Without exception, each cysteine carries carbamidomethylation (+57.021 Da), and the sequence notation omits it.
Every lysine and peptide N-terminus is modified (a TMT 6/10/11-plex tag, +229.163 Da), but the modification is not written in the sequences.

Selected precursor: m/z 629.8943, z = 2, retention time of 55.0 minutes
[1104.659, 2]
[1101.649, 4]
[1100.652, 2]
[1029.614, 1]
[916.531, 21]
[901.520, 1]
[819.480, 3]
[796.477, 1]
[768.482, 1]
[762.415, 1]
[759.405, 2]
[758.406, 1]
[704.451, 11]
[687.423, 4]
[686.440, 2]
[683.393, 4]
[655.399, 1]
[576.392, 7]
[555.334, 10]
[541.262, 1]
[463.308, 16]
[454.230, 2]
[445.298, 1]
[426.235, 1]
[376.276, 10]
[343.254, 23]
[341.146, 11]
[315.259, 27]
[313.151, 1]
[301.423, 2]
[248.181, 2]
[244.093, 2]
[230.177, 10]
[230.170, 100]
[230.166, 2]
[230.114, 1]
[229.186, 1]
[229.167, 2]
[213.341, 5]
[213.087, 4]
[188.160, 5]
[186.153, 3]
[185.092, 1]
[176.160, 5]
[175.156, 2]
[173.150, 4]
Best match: LPDQLSK (99%)
Precursor error: +3.3 ppm | Matched intensity: 81% | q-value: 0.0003 | Protein's organism: Mus musculus
Marked peaks: y1 = 376.276 | y2 = 463.308 | y3 = 576.392 | y4 = 704.451 | y5 = 819.480 | y6 = 916.531 | b1 = 343.254 | b3 = 555.334 | b4 = 683.393 | b5 = 796.477 | y2-H2O = 445.298 | y4-H2O = 686.440 | y4-NH3 = 687.423 | a1 = 315.259 | a4 = 655.399 | a5 = 768.482 | internal PD-CO = 185.092 | internal PD = 213.087 | internal DQ = 244.093 | internal PDQ = 341.146 | internal PDQL = 454.230 | internal PDQLS = 541.262 | cleaved tag = 230.170

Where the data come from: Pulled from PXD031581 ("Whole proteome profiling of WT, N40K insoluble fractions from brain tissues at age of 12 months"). Taxonomy: Mus musculus. Sample conditions: run type: fraction series; material: hippocampus; time: 12 months of age; extract: RIPA-insoluble fraction (8 M urea, 2% SDS); tmt mix: wild type and N40K transgenic; fraction: 15. The peptides result from digestion with trypsin. MS instrument: Q Exactive HF | fragmentation: HCD.